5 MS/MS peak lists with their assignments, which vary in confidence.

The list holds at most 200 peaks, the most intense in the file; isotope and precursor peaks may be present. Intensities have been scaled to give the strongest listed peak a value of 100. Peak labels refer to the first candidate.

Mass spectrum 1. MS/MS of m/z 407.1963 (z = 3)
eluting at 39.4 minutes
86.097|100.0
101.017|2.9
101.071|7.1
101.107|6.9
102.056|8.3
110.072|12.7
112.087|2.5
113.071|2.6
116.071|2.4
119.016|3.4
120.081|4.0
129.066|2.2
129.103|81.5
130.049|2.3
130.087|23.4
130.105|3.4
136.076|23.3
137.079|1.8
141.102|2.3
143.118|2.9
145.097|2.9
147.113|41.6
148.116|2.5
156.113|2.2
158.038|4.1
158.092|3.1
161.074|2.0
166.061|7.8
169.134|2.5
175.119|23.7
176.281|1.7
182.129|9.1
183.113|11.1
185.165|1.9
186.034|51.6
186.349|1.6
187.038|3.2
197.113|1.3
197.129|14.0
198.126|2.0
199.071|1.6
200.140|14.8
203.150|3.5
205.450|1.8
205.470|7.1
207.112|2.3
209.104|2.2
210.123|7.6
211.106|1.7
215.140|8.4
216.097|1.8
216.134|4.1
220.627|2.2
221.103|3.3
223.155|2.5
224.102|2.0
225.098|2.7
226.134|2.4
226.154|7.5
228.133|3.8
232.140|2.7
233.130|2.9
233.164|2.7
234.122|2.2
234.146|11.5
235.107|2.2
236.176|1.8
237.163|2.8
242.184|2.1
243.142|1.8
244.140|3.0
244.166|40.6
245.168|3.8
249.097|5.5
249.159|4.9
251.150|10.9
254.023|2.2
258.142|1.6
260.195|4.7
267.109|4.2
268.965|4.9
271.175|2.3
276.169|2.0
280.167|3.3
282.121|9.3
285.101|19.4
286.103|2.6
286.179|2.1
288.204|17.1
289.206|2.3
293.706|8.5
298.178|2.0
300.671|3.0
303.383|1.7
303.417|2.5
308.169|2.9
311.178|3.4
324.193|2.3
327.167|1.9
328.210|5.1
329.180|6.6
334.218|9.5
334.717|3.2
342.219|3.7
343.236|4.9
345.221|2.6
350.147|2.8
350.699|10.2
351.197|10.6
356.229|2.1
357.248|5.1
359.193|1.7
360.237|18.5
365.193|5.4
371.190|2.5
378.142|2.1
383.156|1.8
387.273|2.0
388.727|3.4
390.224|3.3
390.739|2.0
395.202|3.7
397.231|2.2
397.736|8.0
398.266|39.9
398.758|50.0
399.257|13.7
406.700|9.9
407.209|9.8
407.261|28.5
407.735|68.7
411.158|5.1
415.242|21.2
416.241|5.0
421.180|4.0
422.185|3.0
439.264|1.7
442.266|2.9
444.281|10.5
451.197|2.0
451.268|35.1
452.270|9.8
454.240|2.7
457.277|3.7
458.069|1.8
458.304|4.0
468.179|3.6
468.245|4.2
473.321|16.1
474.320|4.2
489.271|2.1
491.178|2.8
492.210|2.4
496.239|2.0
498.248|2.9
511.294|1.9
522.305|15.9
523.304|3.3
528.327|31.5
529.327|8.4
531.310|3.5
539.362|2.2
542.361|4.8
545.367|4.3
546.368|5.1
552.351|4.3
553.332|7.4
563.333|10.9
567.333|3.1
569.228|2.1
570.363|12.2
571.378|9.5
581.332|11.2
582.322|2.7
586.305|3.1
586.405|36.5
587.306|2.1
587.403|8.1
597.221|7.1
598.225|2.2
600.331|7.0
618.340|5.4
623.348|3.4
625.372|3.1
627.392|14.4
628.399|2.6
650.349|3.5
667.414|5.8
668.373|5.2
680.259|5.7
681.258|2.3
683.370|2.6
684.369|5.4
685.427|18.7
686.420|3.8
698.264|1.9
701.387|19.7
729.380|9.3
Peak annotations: Imm-L/I (86.10); Imm-E (102.06); Imm-H (110.07); Imm-R-NH3 (112.09); Imm-Y (136.08); Imm-Y 13C (137.08); y1-NH3 (158.09); y1 (175.12); y3²⁺ (226.13); y2-NH3 (271.18); b2 (282.12); y2 (288.20); y2 13C (289.21); b3 (411.16); y3 (451.27); y3 13C (452.27); b4 (468.18); y4 (522.31); y4 13C (523.30); b5 (597.22); b5 13C (598.23); y5 (623.35); b6-H2O (680.26); b6-H2O 13C (681.26)
Match: SH[Carbamidomethyl]EGETAYIR
Confidence in the match: weak
Close rivals: [Carbamidomethyl]-SHEGETAYIR, very weak
Positional isomers that this scan does not fully resolve.

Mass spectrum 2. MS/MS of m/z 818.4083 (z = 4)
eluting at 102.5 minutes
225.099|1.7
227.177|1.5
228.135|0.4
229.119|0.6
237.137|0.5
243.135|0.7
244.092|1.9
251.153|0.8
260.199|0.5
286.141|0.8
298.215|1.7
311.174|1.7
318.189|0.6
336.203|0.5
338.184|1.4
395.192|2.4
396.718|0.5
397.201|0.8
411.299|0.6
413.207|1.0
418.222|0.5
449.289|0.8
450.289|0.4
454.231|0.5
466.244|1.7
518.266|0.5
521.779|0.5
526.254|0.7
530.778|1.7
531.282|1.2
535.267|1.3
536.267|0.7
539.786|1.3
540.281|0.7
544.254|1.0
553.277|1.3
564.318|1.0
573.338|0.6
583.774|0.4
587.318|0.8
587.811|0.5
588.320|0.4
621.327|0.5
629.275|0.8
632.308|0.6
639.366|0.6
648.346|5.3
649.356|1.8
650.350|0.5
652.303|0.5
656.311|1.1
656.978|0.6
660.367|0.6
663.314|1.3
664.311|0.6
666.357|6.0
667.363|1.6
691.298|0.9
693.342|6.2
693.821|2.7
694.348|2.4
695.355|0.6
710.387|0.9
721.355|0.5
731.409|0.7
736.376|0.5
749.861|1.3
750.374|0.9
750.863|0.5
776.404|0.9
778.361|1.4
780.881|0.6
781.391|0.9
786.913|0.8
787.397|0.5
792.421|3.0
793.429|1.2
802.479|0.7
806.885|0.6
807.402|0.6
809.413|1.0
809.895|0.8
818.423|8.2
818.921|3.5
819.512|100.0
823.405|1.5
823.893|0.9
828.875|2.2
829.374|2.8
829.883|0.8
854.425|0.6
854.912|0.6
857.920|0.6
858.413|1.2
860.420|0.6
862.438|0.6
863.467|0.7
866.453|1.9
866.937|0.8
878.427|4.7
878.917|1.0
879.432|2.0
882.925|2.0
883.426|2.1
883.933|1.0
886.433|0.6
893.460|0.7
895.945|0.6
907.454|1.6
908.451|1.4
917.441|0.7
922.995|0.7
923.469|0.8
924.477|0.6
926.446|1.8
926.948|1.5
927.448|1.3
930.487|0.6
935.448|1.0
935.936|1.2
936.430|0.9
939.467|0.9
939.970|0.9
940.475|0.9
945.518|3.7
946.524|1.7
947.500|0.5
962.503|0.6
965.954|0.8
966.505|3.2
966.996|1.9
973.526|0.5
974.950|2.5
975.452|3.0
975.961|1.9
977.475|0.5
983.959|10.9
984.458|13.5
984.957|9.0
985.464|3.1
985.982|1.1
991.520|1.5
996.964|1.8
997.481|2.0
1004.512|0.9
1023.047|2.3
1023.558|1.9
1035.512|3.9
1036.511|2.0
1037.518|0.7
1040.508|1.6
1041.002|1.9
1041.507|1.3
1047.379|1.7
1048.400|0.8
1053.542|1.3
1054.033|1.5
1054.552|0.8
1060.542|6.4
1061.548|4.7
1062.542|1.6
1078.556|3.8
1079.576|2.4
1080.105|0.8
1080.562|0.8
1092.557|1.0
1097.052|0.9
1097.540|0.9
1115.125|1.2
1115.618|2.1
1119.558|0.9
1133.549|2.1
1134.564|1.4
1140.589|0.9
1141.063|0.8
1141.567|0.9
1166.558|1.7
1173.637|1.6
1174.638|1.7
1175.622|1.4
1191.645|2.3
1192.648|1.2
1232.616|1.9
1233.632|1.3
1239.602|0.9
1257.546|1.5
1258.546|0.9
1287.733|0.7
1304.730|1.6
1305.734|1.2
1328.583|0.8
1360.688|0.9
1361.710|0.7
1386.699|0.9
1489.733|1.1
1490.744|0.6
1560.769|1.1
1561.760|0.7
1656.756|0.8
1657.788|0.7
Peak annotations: b2 (225.10); int GGL (228.14); int PNV (311.17); b3 (338.18); int SLPD (413.21); b4 (466.24); b10-H2O²⁺ (530.78); b10-H2O²⁺ 13C (531.28); b5-H2O (535.27); b5-H2O 13C (536.27); b10²⁺ (539.79); b5 (553.28); b11-H2O²⁺ (587.32); b11-NH3²⁺ (587.81); b6-H2O (648.35); b6 (666.36); b6 13C (667.36); b8-H2O (860.42); b8 (878.43); b8 13C (879.43); b9-H2O (973.53); b9 (991.52); b10-H2O (1060.54); b10-H2O 13C (1061.55); b10-H2O 13C2 (1062.54); b10 (1078.56); b11-H2O (1173.64); b11-NH3 (1174.64); b11 (1191.65); b11 13C (1192.65); y12 (1257.55); y12 13C (1258.55); b12 (1304.73); b12 13C (1305.73); y13 (1328.58); b31-NH3²⁺ (1560.77); y17 (1656.76)
Match: SHIQSLPDLSLLPNVTGGLAPLPSAGDLFSTD, carrying a calcium ion in place of two protons (+37.947 Da) at an undetermined site
Confidence in the match: weak

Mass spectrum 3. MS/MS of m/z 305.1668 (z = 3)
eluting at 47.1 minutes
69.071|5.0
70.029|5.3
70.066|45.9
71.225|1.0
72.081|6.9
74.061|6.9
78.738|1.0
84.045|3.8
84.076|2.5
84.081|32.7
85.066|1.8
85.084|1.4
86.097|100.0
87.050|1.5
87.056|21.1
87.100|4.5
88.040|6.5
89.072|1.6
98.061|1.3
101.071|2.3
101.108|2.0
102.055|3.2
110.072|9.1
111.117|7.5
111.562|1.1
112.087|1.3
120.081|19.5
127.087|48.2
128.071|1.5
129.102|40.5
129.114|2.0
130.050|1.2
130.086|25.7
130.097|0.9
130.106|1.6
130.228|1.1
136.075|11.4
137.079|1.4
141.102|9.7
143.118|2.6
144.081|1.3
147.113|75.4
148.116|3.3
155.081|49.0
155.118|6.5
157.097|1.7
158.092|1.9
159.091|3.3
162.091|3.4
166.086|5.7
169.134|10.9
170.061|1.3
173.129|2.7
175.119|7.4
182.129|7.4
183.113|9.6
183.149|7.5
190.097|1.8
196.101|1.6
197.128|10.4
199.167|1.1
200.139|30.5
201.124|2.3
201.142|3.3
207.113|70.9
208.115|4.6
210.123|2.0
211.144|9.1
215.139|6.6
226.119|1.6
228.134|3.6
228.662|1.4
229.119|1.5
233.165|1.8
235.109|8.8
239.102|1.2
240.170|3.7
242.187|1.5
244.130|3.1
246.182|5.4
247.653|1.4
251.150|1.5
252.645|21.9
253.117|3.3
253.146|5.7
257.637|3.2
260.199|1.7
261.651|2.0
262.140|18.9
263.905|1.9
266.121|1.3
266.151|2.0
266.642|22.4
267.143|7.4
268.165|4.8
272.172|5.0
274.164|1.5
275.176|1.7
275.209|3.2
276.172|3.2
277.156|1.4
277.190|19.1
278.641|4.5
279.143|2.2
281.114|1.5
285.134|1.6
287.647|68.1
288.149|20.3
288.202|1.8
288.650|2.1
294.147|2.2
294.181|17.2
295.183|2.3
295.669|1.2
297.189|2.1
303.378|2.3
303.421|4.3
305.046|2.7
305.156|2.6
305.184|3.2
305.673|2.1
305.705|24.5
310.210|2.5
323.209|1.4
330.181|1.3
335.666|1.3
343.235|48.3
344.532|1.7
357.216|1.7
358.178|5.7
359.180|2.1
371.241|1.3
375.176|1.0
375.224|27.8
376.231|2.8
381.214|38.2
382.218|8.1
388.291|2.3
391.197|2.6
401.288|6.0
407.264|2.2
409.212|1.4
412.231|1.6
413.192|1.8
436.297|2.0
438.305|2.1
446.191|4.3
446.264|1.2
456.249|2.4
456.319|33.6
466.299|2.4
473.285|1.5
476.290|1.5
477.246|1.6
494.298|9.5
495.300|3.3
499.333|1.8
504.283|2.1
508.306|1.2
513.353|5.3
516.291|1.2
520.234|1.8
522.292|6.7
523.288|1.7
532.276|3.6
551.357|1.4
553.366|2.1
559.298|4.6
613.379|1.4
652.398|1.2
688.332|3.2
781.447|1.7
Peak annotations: y1²⁺ (74.06); Imm-K-NH3 (84.08); Imm-K-NH3 13C (85.08); Imm-L/I (86.10); a1 (87.06); Imm-L/I 13C (87.10); Imm-D (88.04); Imm-K (101.11); Imm-F (120.08); y1-H2O (129.10); y1-NH3 (130.09); Imm-Y (136.08); Imm-Y 13C (137.08); y1 (147.11); y1 13C (148.12); y3-H2O²⁺ (196.10); y4-H2O²⁺ (252.65); y4-H2O²⁺ 13C (253.15); y4²⁺ (261.65); y2-H2O (276.17); y2-NH3 (277.16); y2 (294.18); y2 13C (295.18); b3 (391.20); y3 (409.21); a4 (476.29); b4 (504.28); y4 (522.29)
Match: NYLIDFK via the M+1 peak
Confidence in the match: moderate

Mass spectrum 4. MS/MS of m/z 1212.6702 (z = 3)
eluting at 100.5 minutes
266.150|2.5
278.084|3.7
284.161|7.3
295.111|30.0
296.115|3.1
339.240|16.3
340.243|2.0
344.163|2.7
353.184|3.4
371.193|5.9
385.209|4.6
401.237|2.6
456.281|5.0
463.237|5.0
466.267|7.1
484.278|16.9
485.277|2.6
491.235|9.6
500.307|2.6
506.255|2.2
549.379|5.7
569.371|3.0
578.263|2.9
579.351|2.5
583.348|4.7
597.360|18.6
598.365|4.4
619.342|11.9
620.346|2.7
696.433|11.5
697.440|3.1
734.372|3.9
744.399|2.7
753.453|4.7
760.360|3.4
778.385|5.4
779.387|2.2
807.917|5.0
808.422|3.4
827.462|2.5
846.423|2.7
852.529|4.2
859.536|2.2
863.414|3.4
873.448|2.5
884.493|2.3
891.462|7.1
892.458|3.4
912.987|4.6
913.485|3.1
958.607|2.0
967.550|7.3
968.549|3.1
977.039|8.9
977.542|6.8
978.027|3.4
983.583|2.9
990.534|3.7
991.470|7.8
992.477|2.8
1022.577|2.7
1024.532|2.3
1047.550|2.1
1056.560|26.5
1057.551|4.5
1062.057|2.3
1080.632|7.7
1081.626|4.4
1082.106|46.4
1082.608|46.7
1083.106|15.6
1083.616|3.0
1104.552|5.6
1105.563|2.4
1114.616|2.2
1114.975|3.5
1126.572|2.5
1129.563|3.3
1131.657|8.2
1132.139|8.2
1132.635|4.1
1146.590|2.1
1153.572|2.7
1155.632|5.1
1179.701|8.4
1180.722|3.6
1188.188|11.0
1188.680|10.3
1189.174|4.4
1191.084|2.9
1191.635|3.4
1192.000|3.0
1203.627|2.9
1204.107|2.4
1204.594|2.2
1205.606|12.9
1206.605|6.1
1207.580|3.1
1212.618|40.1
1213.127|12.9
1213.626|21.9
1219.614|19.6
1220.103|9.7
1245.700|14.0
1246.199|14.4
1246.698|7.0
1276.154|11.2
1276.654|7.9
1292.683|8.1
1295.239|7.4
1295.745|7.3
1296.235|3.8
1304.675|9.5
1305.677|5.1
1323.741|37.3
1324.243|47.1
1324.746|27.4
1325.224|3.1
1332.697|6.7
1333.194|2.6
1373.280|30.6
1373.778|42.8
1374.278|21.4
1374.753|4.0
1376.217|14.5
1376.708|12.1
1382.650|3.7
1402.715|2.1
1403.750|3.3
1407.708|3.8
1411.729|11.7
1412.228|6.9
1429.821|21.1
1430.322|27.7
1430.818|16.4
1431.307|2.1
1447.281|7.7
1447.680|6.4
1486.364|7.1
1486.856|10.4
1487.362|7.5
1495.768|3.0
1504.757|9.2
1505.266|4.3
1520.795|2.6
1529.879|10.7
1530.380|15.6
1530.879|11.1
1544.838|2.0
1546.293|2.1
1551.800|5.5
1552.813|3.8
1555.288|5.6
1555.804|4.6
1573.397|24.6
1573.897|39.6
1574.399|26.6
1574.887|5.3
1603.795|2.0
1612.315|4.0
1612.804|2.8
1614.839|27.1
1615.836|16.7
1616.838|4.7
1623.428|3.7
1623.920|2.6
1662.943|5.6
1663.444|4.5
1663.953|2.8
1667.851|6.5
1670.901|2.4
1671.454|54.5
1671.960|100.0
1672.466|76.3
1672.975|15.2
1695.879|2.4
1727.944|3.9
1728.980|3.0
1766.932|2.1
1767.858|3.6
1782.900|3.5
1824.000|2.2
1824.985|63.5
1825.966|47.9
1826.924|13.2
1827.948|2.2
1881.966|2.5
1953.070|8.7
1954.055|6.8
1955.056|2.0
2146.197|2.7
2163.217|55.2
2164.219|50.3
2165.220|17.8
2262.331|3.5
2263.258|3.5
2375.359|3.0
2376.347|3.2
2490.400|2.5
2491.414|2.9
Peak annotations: int PVS-H2O (266.15); int PVS (284.16); b2 (295.11); b2 13C (296.12); int PIK (339.24); int PIK 13C (340.24); int M[Oxidation]PV (344.16); int LQQ[Deamidated] (371.19); int GVDL (385.21); a4 (463.24); int PVSSL (484.28); b4 (491.24); y4 (506.26); int PIKPL (549.38); b5 (578.26); int PVSSLI (597.36); int PVSSLI 13C (598.37); y5 (619.34); y5 13C (620.35); y6 (734.37); b7 (778.39); b7 13C (779.39); y14²⁺ (807.92); y14²⁺ 13C (808.42); y7 (863.41); b8-H2O (873.45); b8 (891.46); b8 13C (892.46); y16²⁺ (912.99); y16²⁺ 13C (913.49); y17²⁺ (977.04); y17²⁺ 13C (977.54); b9 (990.53); y8 (991.47); y8 13C (992.48); b10 (1047.55); y19²⁺ (1082.11); y19²⁺ 13C (1082.61); y19²⁺ 13C2 (1083.11); y19²⁺ 13C3 (1083.62); y9 (1104.55); y9 13C (1105.56); y20²⁺ (1131.66); y21²⁺ (1188.19); y21²⁺ 13C (1188.68); y21²⁺ 13C2 (1189.17); y10 (1205.61); y10 13C (1206.61); y22²⁺ (1245.70); y22²⁺ 13C (1246.20); y22²⁺ 13C2 (1246.70); y23²⁺ (1295.24); y23²⁺ 13C (1295.75); y11 (1304.68); y11 13C (1305.68); y24²⁺ (1323.74); y24²⁺ 13C (1324.24); y24²⁺ 13C2 (1324.75); y25²⁺ (1373.28); y25²⁺ 13C (1373.78); y25²⁺ 13C2 (1374.28); b13 (1374.75); y12 (1403.75); y26²⁺ (1429.82); y26²⁺ 13C (1430.32); y26²⁺ 13C2 (1430.82); y27²⁺ (1486.36); y27²⁺ 13C (1486.86); y27²⁺ 13C2 (1487.36); y28²⁺ (1529.88); y28²⁺ 13C (1530.38); y28²⁺ 13C2 (1530.88); y29²⁺ (1573.40); y29²⁺ 13C (1573.90); y29²⁺ 13C2 (1574.40); y14 (1614.84); y14 13C (1615.84); y14 13C2 (1616.84); y31-NH3²⁺ (1662.94); y31-NH3²⁺ 13C (1663.44); y31-NH3²⁺ 13C2 (1663.95); y31²⁺ (1671.45); y31²⁺ 13C (1671.96); y31²⁺ 13C2 (1672.47); y31²⁺ 13C3 (1672.98); y15 (1727.94); y16 (1824.99); y17 (1953.07); y19-NH3 (2146.20); y19 (2163.22); y19 13C (2164.22); y19 13C2 (2165.22); y21 (2375.36); y21 13C (2376.35); y22 (2490.40); y22 13C (2491.41)
Match: FM[Oxidation]PVSSLIVGVDLVPIKPLPNVVTLQQ[Deamidated]DITTER
Confidence in the match: strong
Error: -0.2 ppm; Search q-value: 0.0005

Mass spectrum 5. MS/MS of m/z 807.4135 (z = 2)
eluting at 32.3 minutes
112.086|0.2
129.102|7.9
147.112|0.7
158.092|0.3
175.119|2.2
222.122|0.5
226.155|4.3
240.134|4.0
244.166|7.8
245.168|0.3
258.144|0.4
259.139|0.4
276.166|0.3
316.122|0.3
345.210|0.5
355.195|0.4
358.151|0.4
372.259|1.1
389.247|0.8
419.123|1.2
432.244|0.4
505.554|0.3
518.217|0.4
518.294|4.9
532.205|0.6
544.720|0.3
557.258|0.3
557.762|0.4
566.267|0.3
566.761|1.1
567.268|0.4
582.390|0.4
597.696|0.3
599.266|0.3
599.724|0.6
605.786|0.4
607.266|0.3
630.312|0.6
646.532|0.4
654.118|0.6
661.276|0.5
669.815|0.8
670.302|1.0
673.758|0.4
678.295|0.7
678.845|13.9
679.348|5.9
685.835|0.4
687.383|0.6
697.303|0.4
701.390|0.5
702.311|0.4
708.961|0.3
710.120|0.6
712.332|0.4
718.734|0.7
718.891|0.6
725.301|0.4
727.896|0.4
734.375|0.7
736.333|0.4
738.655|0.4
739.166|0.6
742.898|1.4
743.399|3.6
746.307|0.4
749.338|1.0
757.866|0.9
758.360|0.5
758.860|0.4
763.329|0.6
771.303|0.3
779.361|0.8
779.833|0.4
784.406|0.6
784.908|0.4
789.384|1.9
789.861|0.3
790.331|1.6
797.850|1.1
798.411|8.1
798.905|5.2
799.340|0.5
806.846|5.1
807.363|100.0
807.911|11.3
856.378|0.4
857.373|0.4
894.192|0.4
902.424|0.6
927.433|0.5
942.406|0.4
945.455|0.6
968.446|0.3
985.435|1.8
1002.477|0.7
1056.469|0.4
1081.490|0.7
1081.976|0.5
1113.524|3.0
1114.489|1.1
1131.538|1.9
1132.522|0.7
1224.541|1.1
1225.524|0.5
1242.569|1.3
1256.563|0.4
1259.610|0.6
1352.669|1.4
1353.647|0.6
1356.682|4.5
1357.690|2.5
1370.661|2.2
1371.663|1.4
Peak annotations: y1-H2O (129.10); y1 (147.11); y2-H2O (226.16); b2-H2O (240.13); y2 (244.17); y2 13C (245.17); b2 (258.14); b3 (355.20); y3 (372.26); b8²⁺ (557.26); y8-NH3²⁺ (557.76); y8²⁺ (566.27); y9²⁺ (630.31); int PKEE[Carbamidomethyl]E (670.30); y10²⁺ (678.85); y10²⁺ 13C (679.35); b10²⁺ (685.84); y5 (687.38); y11-NH3²⁺ (734.38); y11²⁺ (742.90); b6 (798.41); int PKEE[Carbamidomethyl]EW (856.38); b7 (927.43); y7 (1002.48); b8 (1113.52); y8-NH3 (1114.49); y8 (1131.54); b9-H2O (1224.54); b9-NH3 (1225.52); b9 (1242.57); y9 (1259.61); b10-H2O (1352.67); b10-NH3 (1353.65); y10 (1356.68); y10 13C (1357.69); b10 (1370.66); b10 13C (1371.66)
Match: EKPKEE[Carbamidomethyl]EWEKPK
Confidence in the match: very weak
Close rivals: EKPKE[Carbamidomethyl]EEWEKPK, very weak; EKPKEEE[Carbamidomethyl]WEKPK, very weak
Positional isomers that this scan does not fully resolve.

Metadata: The sample was sourced from Homo sapiens. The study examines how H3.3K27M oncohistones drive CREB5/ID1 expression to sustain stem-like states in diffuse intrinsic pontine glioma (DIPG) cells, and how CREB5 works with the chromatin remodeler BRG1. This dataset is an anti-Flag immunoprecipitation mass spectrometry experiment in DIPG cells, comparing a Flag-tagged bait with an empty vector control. Protease for the digest: trypsin. Instrument = Q Exactive HF; fragmentation = HCD.